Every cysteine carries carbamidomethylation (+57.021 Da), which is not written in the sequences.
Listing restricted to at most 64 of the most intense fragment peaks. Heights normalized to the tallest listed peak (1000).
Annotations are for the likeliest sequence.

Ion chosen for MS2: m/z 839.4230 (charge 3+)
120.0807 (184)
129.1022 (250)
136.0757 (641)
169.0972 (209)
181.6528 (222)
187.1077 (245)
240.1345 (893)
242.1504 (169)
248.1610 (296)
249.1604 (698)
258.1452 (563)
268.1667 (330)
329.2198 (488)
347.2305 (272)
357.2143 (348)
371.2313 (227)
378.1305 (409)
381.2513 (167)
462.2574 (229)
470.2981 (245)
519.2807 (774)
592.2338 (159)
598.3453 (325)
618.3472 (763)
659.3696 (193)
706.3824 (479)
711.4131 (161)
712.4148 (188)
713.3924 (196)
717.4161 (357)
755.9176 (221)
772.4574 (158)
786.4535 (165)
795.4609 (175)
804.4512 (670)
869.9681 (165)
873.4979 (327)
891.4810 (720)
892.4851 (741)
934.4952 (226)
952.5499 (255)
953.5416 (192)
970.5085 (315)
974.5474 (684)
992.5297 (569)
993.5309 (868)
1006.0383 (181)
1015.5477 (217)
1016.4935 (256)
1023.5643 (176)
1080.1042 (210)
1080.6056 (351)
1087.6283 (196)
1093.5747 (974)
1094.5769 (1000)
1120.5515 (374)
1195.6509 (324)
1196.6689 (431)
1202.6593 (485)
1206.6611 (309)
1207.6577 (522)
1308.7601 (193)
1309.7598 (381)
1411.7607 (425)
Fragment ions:
136.0757: Y immonium
249.1604: a2
706.3824: y13^2+
755.9176: y14^2+
786.4535: y7
869.9681: y16^2+
934.4952: y17^2+
1016.4935: y9
1120.5515: y21^2+
1411.7607: y13
Match: YLDDAAELDVPAKVDDQVAEAIR
Match confidence: 0.90
Formula: C109H174N28O40
Calculated monoisotopic mass: 2515.2442 Da
Precursor mass error: +1.2 ppm
Protein: D-alanine--D-alanine ligase (ddl, P9WP31)
Position in protein: 277-299
Species: Mycobacterium tuberculosis
Observed mass: 2515.247 Da
Order taken from the database: Y1-L2, D3-A6, L8-D9, P11-V14, Q17-R23
Likely also present: VSAVLQDSKPVAILTTSSVVGDVTK, charge 3, m/z 838.81; its peaks: b2 187.1077, y2 248.1610, b3 258.1452, y3 347.2305, b4 357.2143, y4 462.2574, b5 470.2981, y5 519.2807, y6 618.3472, y7 717.4161, y8 804.4512, y9 891.4810, y10 992.5297, y11 1093.5747, y12 1206.6611, b13 1308.7601

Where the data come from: The analysed material came from Mycobacterium tuberculosis H37Rv. Enzyme: trypsin. Spectra were acquired on Orbitrap Eclipse.